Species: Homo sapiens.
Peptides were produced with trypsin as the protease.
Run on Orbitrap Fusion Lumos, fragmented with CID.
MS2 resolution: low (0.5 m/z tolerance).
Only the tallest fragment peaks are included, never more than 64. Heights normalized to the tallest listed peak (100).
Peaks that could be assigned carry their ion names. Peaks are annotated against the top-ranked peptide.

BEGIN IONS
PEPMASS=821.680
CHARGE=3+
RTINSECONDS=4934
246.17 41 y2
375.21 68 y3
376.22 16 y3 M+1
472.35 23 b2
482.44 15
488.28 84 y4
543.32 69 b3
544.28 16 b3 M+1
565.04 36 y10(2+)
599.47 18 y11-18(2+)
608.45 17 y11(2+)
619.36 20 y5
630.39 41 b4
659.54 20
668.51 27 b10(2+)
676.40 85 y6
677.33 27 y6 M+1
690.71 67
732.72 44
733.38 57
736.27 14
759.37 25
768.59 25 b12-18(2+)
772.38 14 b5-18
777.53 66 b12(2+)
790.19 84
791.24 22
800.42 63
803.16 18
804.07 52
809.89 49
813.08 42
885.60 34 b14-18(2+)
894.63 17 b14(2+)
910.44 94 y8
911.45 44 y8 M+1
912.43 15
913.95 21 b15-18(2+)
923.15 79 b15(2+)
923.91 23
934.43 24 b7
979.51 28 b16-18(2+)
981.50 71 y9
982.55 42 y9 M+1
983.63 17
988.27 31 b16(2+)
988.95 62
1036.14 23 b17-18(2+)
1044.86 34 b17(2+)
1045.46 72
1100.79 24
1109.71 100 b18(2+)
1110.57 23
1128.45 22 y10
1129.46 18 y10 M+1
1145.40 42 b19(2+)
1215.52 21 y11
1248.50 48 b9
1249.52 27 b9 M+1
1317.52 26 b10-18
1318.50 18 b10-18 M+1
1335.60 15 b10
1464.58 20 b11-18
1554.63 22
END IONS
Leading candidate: [TMT6plex]-NQASC[Carbamidomethyl]GSC[Trioxidation]YSFASM[Oxidation]GMLEAR
Chance of being right: 85%
PTMs: a TMT 6/10/11-plex tag on the N-terminus, carbamidomethylation on C5, trioxidation on C8 and oxidation on M14
Chemical formula: C95[13C]4H156N27[15N]O37S4
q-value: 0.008
Observed mass: 2462.018 Da
Order not shown by the fragments: N1-Q2, C5-S7, C8-Y9, S13-M14